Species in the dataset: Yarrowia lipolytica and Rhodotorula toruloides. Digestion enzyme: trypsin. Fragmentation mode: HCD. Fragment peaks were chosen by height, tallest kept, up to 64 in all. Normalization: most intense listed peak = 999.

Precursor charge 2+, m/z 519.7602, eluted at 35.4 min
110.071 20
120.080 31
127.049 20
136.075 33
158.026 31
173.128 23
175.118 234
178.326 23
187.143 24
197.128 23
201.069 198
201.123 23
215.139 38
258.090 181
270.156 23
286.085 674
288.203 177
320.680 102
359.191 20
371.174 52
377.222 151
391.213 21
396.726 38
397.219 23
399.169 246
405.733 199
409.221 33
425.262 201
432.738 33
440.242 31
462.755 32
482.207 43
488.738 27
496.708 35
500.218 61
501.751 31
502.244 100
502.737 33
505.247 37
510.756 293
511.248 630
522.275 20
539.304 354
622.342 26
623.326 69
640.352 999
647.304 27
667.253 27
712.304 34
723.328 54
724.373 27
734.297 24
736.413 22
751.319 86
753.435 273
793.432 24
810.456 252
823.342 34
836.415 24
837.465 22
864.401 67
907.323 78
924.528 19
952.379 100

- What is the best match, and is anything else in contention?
    C[Nethylmaleimide]GLTNHIR	99%

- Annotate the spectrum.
  110.071: imm. H, 175.118: y1, 187.143: LT-CO internal, 197.128: LT-H2O internal, 201.069: a1, 215.139: LT internal, 258.090: a2, 270.156: y4^2, 286.085: b2, 288.203: y2, 320.680: y5^2, 371.174: a3, 377.222: y6^2, 396.726: y7-H2O^2, 397.219: y7-NH3^2, 399.169: b3, 405.733: y7^2, 425.262: y3, 482.207: b4-H2O, 500.218: b4, 510.756: p-H2O^2, 511.248: p-NH3^2, 522.275: y4-NH3, 539.304: y4, 622.342: y5-H2O, 623.326: y5-NH3, 640.352: y5, 723.328: a6, 734.297: b6-NH3, 736.413: y6-NH3, 751.319: b6, 753.435: y6, 793.432: y7-NH3, 810.456: y7, 864.401: b7